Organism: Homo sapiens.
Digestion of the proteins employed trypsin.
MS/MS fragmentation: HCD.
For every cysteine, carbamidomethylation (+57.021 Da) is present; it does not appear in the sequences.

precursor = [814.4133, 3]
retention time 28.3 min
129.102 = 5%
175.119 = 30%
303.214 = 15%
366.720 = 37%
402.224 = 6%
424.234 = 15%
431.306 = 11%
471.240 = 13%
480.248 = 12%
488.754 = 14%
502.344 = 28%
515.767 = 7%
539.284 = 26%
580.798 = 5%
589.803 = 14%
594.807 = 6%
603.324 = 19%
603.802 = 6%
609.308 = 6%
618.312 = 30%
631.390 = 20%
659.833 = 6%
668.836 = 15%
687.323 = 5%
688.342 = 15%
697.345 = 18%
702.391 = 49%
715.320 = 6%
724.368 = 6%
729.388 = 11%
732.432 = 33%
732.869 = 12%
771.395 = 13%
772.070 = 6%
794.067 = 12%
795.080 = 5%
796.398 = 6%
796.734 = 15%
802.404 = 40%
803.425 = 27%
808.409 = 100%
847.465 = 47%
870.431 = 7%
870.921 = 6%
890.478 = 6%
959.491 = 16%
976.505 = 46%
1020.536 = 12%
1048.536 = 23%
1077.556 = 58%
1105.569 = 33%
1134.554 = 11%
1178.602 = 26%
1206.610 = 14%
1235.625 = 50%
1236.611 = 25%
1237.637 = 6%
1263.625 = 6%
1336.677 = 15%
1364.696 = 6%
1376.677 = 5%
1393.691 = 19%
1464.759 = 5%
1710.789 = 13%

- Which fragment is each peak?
  175.119: y1+; 303.214: y2+; 431.306: y3+; 502.344: y4+; 631.390: y5+; 732.432: y6+; 366.720: y6++; 847.465: y7+; 424.234: y7++; 976.505: y8+; 488.754: y8++; 1077.556: y9+; 539.284: y9++; 1178.602: y10+; 589.803: y10++; 1235.625: y11+; 618.312: y11++; 1336.677: y12+; 668.836: y12++; 1393.691: y13+; 697.345: y13++; 732.869: y14++; 870.431: y17++; 771.395: y22+++; 603.324: b5+; 702.391: b6+; 402.224: b7++; 890.478: b8+; 1048.536: b10+; 1105.569: b11+; 1206.610: b12+; 603.802: b12++; 1263.625: b13+; 1364.696: b14+; 580.798: y10-H2O++; 609.308: y11-H2O++; 659.833: y12-H2O++; 1376.677: y13-NH3+; 688.342: y13-H2O++; 959.491: b9-H2O+; 480.248: b9-H2O++; 515.767: b10-H2O++; 594.807: b12-H2O++; 724.368: b15-H2O++; 808.409: p-H2O+++

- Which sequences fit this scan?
  ERFGIVTSSAGTGTTEDTEAKKR
Match probability: 99%